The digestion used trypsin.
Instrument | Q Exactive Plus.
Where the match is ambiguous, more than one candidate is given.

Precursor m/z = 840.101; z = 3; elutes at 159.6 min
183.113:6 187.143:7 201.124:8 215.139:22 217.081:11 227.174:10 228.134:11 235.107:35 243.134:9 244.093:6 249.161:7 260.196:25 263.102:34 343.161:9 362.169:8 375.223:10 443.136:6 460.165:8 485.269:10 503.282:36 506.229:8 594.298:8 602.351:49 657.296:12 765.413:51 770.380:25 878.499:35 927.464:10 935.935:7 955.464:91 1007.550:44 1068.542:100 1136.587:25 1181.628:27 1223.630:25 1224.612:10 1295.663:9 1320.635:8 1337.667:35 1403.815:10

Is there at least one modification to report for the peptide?
Yes, as follows: deamidation on N1.

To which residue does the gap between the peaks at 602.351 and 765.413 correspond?
The match is tyrosine (Y): gap 163.062, residue mass 163.063.

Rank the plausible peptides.
N(+0.98)FVASHIANILNSEELYVQDLK
Confidence: very high, 98%

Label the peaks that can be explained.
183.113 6 n/a
187.143 7 n/a
201.124 8 n/a
215.139 22 int. EL-CO
217.081 11 int. SE
227.174 10 int. IL
228.134 11 int. NI
235.107 35 a2
243.134 9 int. EL
244.093 6 int. QD
249.161 7 n/a
260.196 25 y2
263.102 34 b2
343.161 9 int. VQD
362.169 8 b3
375.223 10 y3
443.136 6 n/a
460.165 8 int. NSEE
485.269 10 y4-H2O
503.282 36 y4
506.229 8 n/a
594.298 8 n/a
602.351 49 y5
657.296 12 b6
765.413 51 y6
770.380 25 b7
878.499 35 y7
927.464 10 a9
935.935 7 n/a
955.464 91 b9
1007.550 44 y8
1068.542 100 b10
1136.587 25 y9
1181.628 27 b11
1223.630 25 y10
1224.612 10 n/a
1295.663 9 b12
1320.635 8 y11-NH3
1337.667 35 y11
1403.815 10 n/a

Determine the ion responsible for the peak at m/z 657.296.
m/z 657.296 is b6: the first 6 residues (NFVASH), charge 1+.